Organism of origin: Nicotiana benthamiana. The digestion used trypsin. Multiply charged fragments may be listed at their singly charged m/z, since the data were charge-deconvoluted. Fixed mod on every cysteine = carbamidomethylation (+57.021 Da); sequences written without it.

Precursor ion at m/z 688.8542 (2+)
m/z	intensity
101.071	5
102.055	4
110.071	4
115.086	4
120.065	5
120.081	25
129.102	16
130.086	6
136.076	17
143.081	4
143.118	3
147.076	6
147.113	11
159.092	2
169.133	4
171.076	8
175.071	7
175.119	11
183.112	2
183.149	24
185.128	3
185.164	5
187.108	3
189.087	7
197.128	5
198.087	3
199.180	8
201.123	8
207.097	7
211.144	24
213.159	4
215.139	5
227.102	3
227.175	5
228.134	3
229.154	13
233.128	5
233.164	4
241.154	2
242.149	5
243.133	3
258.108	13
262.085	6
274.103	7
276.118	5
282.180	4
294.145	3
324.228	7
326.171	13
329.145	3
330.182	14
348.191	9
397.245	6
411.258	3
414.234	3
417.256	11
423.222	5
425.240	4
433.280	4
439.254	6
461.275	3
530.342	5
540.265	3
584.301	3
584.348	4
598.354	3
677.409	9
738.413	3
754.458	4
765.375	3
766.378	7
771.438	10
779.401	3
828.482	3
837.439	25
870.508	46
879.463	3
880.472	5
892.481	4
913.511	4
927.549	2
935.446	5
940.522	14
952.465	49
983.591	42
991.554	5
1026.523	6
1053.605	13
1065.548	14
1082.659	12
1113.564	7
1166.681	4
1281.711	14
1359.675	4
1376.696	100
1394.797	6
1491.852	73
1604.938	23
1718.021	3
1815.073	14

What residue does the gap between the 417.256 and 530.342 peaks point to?
Difference 113.086, in line with leucine or isoleucine (L/I) (residue mass 113.084).

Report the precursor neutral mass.
That works out to 1375.694 Da: (m/z − 1.00728) × 2.

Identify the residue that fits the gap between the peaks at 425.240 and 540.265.
Gap of 115.025 observed, consistent with residue mass 115.027 for aspartate (D).

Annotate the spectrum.
| m/z | ion |
|---|---|
| 175.119 | y1 |
| 417.256 | y3 |
| 530.342 | y4 |
| 677.409 | y5 |
| 837.439 | y6 |
| 952.465 | y7 |
| 1065.548 | y8 |
| 425.240 | b4 |
| 540.265 | b5 |
| 935.446 | y7-NH3 |
| 294.145 | b3-H2O |
| 171.076 | a2 |
| 397.245 | a4 |
| 1376.696 | parent |
| 101.071 | Q immonium |
| 120.081 | F immonium |

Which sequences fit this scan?
[-17.0265]-QSLIDCFLNKR
Estimated probability: 0.99
Lower-ranked matches: none found

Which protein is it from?
Uncharacterized protein LOC104230494 isoform X1 (LOC104230494, A0A1U7X565, Nicotiana sylvestris), residues 227 to 237 (other genes whose proteins hold it: 2).

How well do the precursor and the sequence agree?
The expected m/z is 688.8532, making the error +1.5 ppm.

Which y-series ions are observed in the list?
y1, y3, y4, y5, y6, y7 and y8.

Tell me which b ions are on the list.
b4 and b5.